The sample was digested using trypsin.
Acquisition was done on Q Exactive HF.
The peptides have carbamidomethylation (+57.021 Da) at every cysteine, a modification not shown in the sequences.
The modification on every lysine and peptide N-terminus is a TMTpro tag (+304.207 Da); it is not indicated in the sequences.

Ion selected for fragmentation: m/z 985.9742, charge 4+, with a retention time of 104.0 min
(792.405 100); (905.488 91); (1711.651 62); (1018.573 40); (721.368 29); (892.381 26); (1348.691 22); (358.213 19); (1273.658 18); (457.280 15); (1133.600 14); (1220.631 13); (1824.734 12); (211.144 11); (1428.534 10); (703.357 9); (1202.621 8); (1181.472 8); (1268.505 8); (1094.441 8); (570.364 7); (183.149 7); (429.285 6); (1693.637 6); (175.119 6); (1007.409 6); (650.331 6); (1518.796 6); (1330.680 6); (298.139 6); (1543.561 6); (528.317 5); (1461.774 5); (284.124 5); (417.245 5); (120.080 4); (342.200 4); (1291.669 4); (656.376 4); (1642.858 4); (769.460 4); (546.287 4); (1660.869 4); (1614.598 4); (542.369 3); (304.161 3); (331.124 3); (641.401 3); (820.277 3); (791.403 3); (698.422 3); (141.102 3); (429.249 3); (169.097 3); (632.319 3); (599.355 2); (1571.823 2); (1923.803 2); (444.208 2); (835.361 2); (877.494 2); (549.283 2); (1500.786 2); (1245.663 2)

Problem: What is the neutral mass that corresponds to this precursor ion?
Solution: The calculation (m/z − 1.00728) × 4 returns 3939.868 Da.

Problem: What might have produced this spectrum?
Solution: DETAALLDSAGLGAAPLFVLPADCSSSDGCEELER
ID confidence: very high, 99%
Next best: -

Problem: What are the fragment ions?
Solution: y1+ +R 175.119, y2+ +E 304.161, y3+ +L 417.245, y4+ +E 546.287, y6+ +CE 835.361, y7+ +G 892.381, y8+ +D 1007.409, y9+ +S 1094.441, y10+ +S 1181.472, y11+ +S 1268.505, y12+ +C 1428.534, y13+ +D 1543.561, y14+ +A 1614.598, y15+ +P 1711.651, y16+ +L 1824.734, y17+ +V 1923.803, b2+ +DE 549.283, b3+ +T 650.331, b4+ +A 721.368, b5+ +A 792.405, b6+ +L 905.488, b7+ +L 1018.573, b8+ +D 1133.600, b9+ +S 1220.631, b10+ +A 1291.669, b11+ +G 1348.691, b12+ +L 1461.774, b13+ +G 1518.796, b15+ +AA 1660.869, y15-H2O+ 1693.637, b3-H2O+ 632.319, b4-H2O+ 703.357, b9-H2O+ 1202.621, b10-H2O+ 1273.658, b11-H2O+ 1330.680, b13-H2O+ 1500.786, b14-H2O+ 1571.823, b15-H2O+ 1642.858, a6+ 877.494, int(AP-CO) 141.102, int(AP) 169.097, int(PL-CO) 183.149, int(PL) 211.144, int(PAD) 284.124, int(DSAG) 331.124, int(LLD) 342.200, int(PLF) 358.213, int(APLF) 429.249, int(PLFV) 457.280, int(PLFVL) 570.364, imm F 120.080

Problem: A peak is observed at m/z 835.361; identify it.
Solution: The peak at m/z 835.361 is assigned to y6+, which represents the last 6 residues (CEELER), charge 1+.

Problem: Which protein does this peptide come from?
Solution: Immunity-related GTPase Q (Irgq, A0ABK0M2S5), residues 249 to 283; the same sequence is also encoded elsewhere (other genes: 1).